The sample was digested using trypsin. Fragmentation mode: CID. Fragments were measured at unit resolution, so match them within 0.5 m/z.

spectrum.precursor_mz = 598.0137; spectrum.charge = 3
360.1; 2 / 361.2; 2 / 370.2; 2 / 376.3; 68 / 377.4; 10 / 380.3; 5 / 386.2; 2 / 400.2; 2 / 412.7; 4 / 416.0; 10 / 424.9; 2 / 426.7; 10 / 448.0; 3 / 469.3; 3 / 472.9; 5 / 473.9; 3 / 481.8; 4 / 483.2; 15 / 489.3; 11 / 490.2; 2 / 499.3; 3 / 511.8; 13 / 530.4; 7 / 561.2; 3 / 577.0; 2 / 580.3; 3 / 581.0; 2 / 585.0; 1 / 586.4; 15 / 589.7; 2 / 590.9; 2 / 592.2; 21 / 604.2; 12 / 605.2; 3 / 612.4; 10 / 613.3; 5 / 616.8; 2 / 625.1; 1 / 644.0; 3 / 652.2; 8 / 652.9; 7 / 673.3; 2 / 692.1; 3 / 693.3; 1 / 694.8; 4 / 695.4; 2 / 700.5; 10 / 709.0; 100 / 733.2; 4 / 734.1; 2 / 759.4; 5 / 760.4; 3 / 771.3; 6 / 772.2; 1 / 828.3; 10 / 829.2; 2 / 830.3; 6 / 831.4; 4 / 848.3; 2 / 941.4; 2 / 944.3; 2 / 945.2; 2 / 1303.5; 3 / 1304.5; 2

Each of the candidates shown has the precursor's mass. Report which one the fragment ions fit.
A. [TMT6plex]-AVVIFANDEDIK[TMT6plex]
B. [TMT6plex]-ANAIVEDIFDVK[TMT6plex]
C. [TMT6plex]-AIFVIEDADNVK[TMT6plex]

Answer: A
The b and y ions that match come to 15 for A, 2 for B and 4 for C.

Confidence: secure
Labelled peaks: b11^2 709.0, y1 376.3, prec-18^3 592.2, y3 604.2, y2 489.3, b6^2 416.0, b4 612.4, y1 isotope 377.4, b10^2 652.2, b8^2 530.4, b5 759.4, b4 isotope 613.3, y6^2 481.8, y4 733.2, b5 isotope 760.4, b10 1303.5, y3 isotope 605.2, b3 499.3, b10 isotope 1304.5, y8^2 590.9, y2 isotope 490.2, y4 isotope 734.1